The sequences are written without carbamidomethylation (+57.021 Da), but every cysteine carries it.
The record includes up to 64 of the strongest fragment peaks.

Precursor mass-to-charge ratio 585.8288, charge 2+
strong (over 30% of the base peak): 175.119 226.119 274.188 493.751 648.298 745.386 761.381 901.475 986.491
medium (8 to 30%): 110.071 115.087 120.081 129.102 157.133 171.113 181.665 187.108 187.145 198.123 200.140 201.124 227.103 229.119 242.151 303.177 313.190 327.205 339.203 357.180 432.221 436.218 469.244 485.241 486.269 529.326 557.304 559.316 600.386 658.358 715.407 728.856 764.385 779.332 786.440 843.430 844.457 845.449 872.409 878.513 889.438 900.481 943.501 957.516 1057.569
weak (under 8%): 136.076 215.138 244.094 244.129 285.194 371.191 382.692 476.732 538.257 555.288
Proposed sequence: IGVGVSTAPDVR, probability 99%
Chemical formula: C50H87N15O17 | Calculated mass: 1169.6404 Da | Precursor error: +2.2 ppm | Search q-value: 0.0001 | Organism: Mycobacterium tuberculosis | Precursor neutral mass: 1169.643 Da | Residues the ladder does not order: P9-D10
Peaks accounted for:
ion	m/z
y1	175.119
y2	274.188
y4	486.269
y5	557.304
y6	658.358
y7	745.386
y8	844.457
y9	901.475
y11	1057.569
b2	171.113
b4	327.205
y4-NH3	469.244
internal GVS-H2O	226.119
internal GVS	244.129
internal GVGV	313.190
internal STAP	357.180
Probable co-eluting peptide: ALPQLTDEQR (2+), giving y2 303.177, y3 432.221, y5 648.298, y6 761.381, y7 889.438, y8 986.491

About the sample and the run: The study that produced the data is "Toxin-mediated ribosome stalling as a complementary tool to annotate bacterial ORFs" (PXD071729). The sample derives from Mycobacterium tuberculosis H37Rv. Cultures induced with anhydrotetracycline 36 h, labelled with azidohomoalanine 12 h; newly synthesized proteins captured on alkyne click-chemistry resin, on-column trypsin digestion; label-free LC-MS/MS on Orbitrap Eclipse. Protein digestion was performed with trypsin. Run on Orbitrap Eclipse.